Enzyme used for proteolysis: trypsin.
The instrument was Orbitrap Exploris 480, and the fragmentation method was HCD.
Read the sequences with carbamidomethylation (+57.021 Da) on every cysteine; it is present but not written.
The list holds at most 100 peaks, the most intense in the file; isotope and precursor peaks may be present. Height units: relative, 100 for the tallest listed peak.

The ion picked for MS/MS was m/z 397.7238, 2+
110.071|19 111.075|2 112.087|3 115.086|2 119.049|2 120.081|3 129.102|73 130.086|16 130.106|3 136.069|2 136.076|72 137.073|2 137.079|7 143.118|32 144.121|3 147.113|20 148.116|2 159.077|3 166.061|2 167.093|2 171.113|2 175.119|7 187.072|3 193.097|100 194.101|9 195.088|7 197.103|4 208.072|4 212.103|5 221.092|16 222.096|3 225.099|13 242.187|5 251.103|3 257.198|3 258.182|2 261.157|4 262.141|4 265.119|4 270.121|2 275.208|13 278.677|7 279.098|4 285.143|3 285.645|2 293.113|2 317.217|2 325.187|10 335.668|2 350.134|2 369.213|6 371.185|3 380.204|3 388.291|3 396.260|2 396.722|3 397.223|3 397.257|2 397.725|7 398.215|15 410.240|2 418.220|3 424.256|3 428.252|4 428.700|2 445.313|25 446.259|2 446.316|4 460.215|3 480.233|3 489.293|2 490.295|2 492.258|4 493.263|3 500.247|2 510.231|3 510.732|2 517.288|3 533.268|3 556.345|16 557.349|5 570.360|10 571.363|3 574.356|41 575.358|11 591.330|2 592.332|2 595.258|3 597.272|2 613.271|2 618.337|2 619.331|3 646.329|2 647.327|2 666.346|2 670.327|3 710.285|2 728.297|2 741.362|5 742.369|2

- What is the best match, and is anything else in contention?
  GYEGLKK 0.99

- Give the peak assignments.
  129.102 is y1-H2O; 130.086 is y1-NH3; 130.106 is y1-H2O iso1; 136.076 is immonium Y; 137.079 is immonium Y iso1; 143.118 is internal GL-CO; 144.121 is internal GL-CO iso1; 147.113 is y1; 148.116 is y1 iso1; 159.077 is internal EG-CO; 171.113 is internal GL; 187.072 is internal EG; 193.097 is a2; 194.101 is a2 iso1; 221.092 is b2; 222.096 is b2 iso1; 242.187 is internal LK; 257.198 is y2-H2O; 258.182 is y2-NH3; 265.119 is internal YE-CO; 275.208 is y2; 278.677 is y5-H2O(2+); 293.113 is internal YE; 350.134 is b3; 369.213 is y6(2+); 388.291 is y3; 397.725 is precursor(2+); 428.252 is internal EGLK; 445.313 is y4; 446.316 is y4 iso1; 556.345 is y5-H2O; 557.349 is y5-H2O iso1; 574.356 is y5; 575.358 is y5 iso1